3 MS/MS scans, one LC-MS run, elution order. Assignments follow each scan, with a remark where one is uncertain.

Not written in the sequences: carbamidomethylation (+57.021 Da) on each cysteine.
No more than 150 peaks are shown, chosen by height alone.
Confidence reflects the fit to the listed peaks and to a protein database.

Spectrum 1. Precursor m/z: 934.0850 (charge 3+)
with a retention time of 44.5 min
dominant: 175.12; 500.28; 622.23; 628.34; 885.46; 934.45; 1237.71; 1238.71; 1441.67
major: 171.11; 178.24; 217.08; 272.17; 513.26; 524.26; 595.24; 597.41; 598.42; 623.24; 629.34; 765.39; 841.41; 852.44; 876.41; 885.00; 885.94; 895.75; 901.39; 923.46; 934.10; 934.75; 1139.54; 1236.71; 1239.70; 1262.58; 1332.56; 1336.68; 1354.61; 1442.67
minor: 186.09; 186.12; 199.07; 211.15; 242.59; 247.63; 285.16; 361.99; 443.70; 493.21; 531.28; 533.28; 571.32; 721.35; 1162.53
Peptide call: SRS(+79.97)QT(+79.97)PLSTAAVSSQDTASHGAPLDR (0.35) or S(+79.97)RSQT(+79.97)PLSTAAVSSQDTASHGAPLDR (0.30) or S(+79.97)RS(+79.97)QTPLSTAAVSSQDTASHGAPLDR (0.15) or anything else (0.20)
Identified fragments (best match):
175.12,y1
500.28,y4
571.32,y5
628.34,y6
765.39,y7
852.44,y8
923.46,y9
1139.54,y11
1441.67,y14
721.35,y14^2
595.24,b10^2
622.23,b5-H3PO4
1162.53,b11-H3PO4
623.24,b5-H3PO4 M+1
629.34,y6 M+1
1442.67,y14 M+1

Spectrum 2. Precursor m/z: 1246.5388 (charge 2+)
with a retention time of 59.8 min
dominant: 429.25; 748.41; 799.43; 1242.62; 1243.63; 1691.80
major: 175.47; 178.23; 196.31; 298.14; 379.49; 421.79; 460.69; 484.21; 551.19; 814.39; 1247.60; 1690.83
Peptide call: S(+79.97)SSLDMTPYSTPQMSPATTPANK (0.25) or SSSLDMT(+79.97)PYSTPQMSPATTPANK (0.15) or SSS(+79.97)LDMTPYSTPQMSPATTPANK (0.10) or SS(+79.97)SLDMTPYSTPQMSPATTPANK (0.10) or anything else (0.40)
Identified fragments (best match):
429.25,y4
799.43,y8
1242.62,y12
1690.83,y16

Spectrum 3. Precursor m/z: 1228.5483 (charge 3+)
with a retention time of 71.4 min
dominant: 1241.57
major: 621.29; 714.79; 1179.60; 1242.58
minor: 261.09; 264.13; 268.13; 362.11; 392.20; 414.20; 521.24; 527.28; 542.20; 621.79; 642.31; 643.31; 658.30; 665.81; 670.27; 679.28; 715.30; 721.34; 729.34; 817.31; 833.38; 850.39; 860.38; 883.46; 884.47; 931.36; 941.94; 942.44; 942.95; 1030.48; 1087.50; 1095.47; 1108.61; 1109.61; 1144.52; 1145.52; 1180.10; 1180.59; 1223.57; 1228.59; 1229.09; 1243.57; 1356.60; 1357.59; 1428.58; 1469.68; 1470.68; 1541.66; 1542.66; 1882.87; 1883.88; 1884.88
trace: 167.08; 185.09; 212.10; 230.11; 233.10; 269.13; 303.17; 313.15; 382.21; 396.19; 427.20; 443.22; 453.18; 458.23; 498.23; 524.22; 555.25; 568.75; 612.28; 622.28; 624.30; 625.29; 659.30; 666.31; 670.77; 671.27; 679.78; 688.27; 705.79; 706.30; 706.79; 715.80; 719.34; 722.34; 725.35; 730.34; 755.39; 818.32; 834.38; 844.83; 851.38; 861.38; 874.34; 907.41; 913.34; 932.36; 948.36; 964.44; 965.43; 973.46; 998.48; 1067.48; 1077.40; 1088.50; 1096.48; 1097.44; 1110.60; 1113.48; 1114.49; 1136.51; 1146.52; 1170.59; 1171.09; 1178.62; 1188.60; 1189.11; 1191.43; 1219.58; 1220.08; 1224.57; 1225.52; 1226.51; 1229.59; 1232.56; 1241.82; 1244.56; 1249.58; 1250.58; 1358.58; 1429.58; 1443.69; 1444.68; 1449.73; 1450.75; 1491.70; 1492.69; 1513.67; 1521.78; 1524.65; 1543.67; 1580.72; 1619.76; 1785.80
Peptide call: MEPPS(+79.97)PTQEGGPSQNALPSTQLDPGGGLMAHEGGMK (0.90) or MEPPSPT(+79.97)QEGGPSQNALPSTQLDPGGGLMAHEGGMK (0.10)
Error: +3.5 ppm; Residues the ladder does not order: M1-E2, P3-Q8, P12-A16, S19-Q21, G33-K36
Identified fragments (best match):
392.20,y4
521.24,y5
658.30,y6
729.34,y7
860.38,y8
973.46,y9
1030.48,y10
1087.50,y11
1144.52,y12
1241.57,y13
621.29,y13^2
1356.60,y14
1469.68,y15
1785.80,y18
1882.87,y19
941.94,y19^2
998.48,y20^2
261.09,b2
948.36,b8
1077.40,b9
1191.43,b11
1223.57,y13-H2O
612.28,y13-H2O^2
1580.72,y16-NH3
524.22,b5-H3PO4
850.39,b8-H3PO4
233.10,a2
167.08,int PS-H2O
185.09,int PS
212.10,int GGP
230.11,int TQ
269.13,int PGGG
313.15,int PSQ
362.11,int PPS(+79.97)
382.21,int PGGGL
414.20,int PSTQ
427.20,int PSQN
458.23,int TQLD
498.23,int PSQNA
527.28,int PSTQL
642.31,int PSTQLD
688.27,int PPS(+79.97)PTQ
621.79,y13^2 M+1
643.31,int PSTQLD M+1
659.30,y6 M+1
730.34,y7 M+1
851.38,b8-H3PO4 M+1
861.38,y8 M+1
942.44,y19^2 M+1
942.95,y19^2 M+2
1088.50,y11 M+1
1145.52,y12 M+1
1146.52,y12 M+2
1224.57,y13-H2O M+1
1242.58,y13 M+1
1470.68,y15 M+1
1883.88,y19 M+1
1884.88,y19 M+2

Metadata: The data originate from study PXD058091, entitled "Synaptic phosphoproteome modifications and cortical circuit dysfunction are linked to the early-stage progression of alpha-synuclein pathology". The analysed material came from Mus musculus. Proteins were cut into peptides with trypsin. Acquisition: HCD on Orbitrap Fusion Lumos.